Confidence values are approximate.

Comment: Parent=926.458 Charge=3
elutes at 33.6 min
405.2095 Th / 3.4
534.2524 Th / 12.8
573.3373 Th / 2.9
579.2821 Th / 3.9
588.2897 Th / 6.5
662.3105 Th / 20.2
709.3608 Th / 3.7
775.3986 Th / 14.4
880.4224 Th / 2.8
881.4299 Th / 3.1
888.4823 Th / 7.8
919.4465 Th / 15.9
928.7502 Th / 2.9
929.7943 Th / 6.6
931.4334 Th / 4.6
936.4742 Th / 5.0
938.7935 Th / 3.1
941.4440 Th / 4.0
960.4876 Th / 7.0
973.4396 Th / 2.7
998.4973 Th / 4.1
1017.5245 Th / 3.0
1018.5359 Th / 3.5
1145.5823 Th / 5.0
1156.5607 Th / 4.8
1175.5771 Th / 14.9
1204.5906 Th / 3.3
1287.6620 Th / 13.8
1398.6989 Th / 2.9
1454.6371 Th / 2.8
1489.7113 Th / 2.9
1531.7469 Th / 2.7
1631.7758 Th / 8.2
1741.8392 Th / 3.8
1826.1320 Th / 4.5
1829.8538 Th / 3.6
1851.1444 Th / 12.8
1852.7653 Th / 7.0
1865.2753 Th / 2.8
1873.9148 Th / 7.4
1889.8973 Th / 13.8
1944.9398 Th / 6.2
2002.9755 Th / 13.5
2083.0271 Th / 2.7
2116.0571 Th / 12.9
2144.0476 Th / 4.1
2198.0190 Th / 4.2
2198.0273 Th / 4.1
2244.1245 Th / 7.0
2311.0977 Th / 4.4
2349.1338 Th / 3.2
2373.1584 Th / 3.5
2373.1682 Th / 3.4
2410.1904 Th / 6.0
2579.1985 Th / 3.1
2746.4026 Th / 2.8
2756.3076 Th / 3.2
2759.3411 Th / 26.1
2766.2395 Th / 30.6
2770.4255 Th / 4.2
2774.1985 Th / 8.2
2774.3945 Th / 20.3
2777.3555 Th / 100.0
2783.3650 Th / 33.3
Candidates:
- (cam)-FAKDAAGLESQLQDTQELLQEETR: 15%
- FAK(cam)DAAGLESQLQDTQELLQEETR: 10%
- FAKDAAGLE(cam)SQLQDTQELLQEETR: 5%
Measured neutral mass: 2776.352 Da
Fragment assignments, taking the likeliest candidate: p at 2777.3555, y5 at 662.3105, b11 at 1175.5771, y6 at 775.3986, b17 at 1889.8973, b18 at 2002.9755, b19 at 2116.0571, y4 at 534.2524, y7 at 888.4823, b20 at 2244.1245, b9 at 960.4876, b11++ at 588.2897, y9 at 1145.5823, b11-H2O++ at 579.2821, b21 at 2373.1584, y8 13C at 1018.5359, y3 at 405.2095, y8 at 1017.5245, b13-H2O at 1398.6989, y12 at 1489.7113, b14 at 1531.7469

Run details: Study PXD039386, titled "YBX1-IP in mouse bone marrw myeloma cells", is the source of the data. The biological material was derived from Mus musculus. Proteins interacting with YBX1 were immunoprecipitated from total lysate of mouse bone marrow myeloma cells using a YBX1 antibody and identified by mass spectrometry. The sample: material: bone marrow myeloma cells; treatment: immunoprecipitation with anti-YBX1 antibody; extract: YBX1 immunoprecipitate, in-gel trypsin digest. Digested with trypsin. MS instrument: Q Exactive HF | fragmentation: CID.